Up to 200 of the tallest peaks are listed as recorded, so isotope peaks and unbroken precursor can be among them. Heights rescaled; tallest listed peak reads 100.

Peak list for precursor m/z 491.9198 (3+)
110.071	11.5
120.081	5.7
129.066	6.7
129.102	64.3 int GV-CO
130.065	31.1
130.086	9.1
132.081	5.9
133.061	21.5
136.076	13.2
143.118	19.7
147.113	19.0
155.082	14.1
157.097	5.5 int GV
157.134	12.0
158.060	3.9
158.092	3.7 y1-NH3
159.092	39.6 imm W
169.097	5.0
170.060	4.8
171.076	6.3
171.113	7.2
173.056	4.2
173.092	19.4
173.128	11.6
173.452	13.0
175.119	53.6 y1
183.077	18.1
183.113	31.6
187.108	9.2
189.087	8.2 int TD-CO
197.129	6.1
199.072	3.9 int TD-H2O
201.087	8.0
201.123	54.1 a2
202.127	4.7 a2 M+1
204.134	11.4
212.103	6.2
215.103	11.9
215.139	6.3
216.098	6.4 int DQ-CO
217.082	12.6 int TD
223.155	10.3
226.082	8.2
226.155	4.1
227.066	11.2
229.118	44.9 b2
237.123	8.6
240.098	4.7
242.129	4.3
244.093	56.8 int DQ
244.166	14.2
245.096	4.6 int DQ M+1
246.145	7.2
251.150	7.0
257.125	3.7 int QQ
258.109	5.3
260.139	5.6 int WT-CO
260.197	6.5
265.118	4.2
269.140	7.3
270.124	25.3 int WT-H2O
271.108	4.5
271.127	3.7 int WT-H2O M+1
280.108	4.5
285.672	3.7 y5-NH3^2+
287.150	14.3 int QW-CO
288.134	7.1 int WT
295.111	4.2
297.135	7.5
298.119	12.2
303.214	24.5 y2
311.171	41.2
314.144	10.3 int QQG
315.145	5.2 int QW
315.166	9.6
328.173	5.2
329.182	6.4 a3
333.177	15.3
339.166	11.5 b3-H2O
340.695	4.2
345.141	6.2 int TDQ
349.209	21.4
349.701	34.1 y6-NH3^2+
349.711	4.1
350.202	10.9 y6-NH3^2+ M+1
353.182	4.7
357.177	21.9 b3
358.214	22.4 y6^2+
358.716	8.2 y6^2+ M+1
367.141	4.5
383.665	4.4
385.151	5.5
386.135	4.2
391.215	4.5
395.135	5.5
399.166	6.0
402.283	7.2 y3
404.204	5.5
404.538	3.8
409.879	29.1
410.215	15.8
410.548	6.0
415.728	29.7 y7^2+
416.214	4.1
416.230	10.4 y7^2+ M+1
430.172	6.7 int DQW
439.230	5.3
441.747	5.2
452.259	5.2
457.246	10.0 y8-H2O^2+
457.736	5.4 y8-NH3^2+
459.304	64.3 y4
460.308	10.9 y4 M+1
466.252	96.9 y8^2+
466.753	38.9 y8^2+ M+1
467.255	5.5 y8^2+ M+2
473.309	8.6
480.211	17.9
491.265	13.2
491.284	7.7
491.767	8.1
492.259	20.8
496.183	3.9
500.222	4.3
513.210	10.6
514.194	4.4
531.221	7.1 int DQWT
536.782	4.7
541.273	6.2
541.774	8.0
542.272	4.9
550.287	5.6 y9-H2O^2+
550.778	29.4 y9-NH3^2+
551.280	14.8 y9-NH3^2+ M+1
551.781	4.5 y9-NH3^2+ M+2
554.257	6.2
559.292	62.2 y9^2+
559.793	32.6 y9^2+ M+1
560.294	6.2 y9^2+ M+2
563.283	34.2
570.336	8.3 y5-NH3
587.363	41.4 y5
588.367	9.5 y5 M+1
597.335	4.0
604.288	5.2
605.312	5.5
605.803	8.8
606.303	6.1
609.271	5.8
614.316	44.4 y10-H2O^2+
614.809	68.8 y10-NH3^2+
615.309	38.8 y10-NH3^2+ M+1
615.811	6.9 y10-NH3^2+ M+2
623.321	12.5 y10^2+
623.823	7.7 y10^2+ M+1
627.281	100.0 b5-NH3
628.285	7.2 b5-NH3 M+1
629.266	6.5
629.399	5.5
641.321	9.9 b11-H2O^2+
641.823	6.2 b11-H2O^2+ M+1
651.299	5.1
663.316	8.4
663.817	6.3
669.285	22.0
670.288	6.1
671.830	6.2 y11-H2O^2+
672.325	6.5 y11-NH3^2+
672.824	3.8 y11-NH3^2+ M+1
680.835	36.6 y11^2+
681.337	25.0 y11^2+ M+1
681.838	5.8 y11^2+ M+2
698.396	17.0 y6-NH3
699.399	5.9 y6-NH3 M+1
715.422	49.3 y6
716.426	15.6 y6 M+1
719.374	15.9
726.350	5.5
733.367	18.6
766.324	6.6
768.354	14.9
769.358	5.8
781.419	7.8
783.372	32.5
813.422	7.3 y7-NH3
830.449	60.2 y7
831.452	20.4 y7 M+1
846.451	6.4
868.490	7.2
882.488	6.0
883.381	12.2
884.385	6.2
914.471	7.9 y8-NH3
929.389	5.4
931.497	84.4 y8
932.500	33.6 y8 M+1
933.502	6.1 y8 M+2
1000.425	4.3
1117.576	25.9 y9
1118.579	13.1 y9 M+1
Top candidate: LDQWTDQQGVKR
Reliability: 0.99
Elemental formula: C63H100N20O21
Calculated mass: 1472.7372 Da
Matched intensity: 62%
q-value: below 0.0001
Protein match: Single-stranded DNA-binding protein (SMUL_1098, A0AA86ALD3)
Protein's organism: Sulfurospirillum multivorans

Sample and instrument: Species in the dataset: Sulfurospirillum multivorans and Sulfurospirillum cavolei NBRC 109482. Sample details: material: cells; extract: crude extract, short SDS gel cleanup. Proteolytic enzyme: trypsin. The mass spectrometer used was Orbitrap Fusion, with HCD as the fragmentation method.